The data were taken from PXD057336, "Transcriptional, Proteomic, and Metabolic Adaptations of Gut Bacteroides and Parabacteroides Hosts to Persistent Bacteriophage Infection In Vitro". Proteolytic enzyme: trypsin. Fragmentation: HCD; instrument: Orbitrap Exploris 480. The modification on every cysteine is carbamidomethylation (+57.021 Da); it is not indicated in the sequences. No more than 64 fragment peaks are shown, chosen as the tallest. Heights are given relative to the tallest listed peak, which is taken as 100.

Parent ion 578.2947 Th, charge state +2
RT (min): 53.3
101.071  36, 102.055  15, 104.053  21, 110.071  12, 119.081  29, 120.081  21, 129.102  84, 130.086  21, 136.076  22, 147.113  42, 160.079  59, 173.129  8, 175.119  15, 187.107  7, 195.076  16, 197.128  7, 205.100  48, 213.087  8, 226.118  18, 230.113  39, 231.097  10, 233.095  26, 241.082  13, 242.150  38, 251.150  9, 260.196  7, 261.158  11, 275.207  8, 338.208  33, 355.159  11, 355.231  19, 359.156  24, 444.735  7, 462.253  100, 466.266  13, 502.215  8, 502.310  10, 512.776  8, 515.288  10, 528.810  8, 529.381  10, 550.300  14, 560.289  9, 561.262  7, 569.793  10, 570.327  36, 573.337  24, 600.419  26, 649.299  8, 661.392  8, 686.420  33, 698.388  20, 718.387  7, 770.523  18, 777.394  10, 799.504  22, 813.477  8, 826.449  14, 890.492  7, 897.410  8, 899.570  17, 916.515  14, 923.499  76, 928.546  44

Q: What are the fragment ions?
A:
m/z 147.11: y1 +K
m/z 275.21: y2 +K
m/z 698.39: y5 +EFF
m/z 826.45: y6 +Q
m/z 923.50: y7 +P
m/z 462.25: y7^2
m/z 512.78: y8^2 +T
m/z 233.10: b2 +MT
m/z 129.10: y1-H2O
m/z 130.09: y1-NH3
m/z 205.10: a2
m/z 355.16: int PQE
m/z 649.30: int PQEFF
m/z 777.39: int PQEFFK
m/z 101.07: immonium Q
m/z 102.06: immonium E
m/z 104.05: immonium M
m/z 120.08: immonium F

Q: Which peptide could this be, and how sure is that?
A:
#1 MTPQEFFKK: 99%

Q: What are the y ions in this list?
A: y1, y2, y5, y6, y7 and y8.

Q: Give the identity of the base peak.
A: m/z: 462.253 | Ion: y7^2 | Description: the last 7 residues (PQEFFKK), charge 2+